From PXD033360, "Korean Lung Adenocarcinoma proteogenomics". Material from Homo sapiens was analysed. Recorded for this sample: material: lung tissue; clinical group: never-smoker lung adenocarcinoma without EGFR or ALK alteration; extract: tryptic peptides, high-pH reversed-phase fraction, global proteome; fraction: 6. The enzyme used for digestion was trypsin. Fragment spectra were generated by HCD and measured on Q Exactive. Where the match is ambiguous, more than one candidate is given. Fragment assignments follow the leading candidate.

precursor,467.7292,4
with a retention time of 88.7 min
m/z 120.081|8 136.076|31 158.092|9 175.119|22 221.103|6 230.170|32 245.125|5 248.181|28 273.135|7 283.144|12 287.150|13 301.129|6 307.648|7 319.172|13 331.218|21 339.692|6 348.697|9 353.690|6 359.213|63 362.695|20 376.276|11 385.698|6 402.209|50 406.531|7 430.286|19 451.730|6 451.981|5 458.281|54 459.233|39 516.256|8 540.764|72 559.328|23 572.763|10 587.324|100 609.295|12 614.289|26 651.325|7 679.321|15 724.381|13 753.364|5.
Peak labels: {"imm F": 120.081, "imm Y": 136.076, "y1-17": 158.092, "y1": 175.119, "intact tag": 230.170, "y2-17": 245.125, "internal HY-28": 273.135, "internal HY": 301.129, "y3": 319.172, "a1": 331.218, "b4-18^2": 353.690, "b1": 359.213, "b4^2": 362.695, "y4-64": 402.209, "a2": 430.286, "parent-64^4": 451.730, "parent-64^4+i": 451.981, "b2": 458.281, "internal FRPD": 516.256, "y9-64^2": 540.764, "a3": 559.328, "y9^2": 572.763, "b3": 587.324, "y6-64": 614.289, "b4": 724.381}
Best candidate: [TMT6plex]-EVEHYFRPDM[Oxidation]GSR (prob. 99%)
Elemental formula: C78[13C]4H123N22[15N]O25S
Explained intensity: 77%
Bonds covered: 6 of 12
From protein: Collagen alpha-6(VI) chain (COL6A6, A6NMZ7)
Location: 1085-1097